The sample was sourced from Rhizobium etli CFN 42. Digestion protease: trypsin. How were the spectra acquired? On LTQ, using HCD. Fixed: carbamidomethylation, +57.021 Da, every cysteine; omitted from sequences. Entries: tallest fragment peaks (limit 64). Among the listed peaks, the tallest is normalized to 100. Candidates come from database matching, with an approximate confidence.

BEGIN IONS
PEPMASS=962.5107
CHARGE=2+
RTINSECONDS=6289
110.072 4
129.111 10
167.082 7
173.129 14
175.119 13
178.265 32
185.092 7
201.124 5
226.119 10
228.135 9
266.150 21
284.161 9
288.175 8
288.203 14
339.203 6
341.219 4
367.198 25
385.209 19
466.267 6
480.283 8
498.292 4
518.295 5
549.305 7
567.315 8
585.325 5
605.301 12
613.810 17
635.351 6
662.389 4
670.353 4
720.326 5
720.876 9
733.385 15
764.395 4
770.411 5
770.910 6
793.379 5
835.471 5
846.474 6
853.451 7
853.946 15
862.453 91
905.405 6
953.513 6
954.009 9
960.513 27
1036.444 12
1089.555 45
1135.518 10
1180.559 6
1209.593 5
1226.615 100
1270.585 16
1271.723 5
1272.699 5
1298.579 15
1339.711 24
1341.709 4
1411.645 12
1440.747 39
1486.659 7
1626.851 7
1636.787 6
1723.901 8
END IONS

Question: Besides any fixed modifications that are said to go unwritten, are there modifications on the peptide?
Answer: The answer is no.

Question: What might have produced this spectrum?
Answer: SLPSVTIHENLSQTEIR
Confidence: 99%

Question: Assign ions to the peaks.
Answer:
mz,ion
110.072,imm(H)
167.082,int. PS-H2O
173.129,a2
175.119,y1
185.092,int. PS
201.124,b2
228.135,int. NL
266.150,int. PSV-H2O
284.161,int. PSV
288.203,y2
367.198,b4-H2O
385.209,b4
466.267,b5-H2O
498.292,int. PSVTI
518.295,y4
567.315,b6-H2O
585.325,b6
605.301,y10-NH3²⁺
613.810,y10²⁺
635.351,int. PSVTIH
670.353,y11²⁺
720.876,y12²⁺
733.385,y6
770.411,y13²⁺
770.910,y13²⁺ isotope
835.471,b8
846.474,y7
853.451,y15-H2O²⁺
853.946,y15-NH3²⁺
862.453,y15²⁺
953.513,precursor-H2O²⁺
954.009,precursor-H2O²⁺ isotope
960.513,y8
1089.555,y9
1209.593,y10-NH3
1226.615,y10
1440.747,y12
1626.851,y14
1723.901,y15

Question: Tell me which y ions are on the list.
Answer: y1, y2, y4, y6, y7, y8, y9, y10, y11, y12, y13, y14 and y15.

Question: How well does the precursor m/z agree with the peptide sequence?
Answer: A theoretical m/z of 962.5104 puts the error at +0.4 ppm.

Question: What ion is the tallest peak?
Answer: For m/z 1226.615, the assignment is y10: the last 10 residues (HENLSQTEIR), charge 1+.

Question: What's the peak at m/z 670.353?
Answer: m/z 670.353, ion y11²⁺, the last 11 residues (IHENLSQTEIR), charge 2+.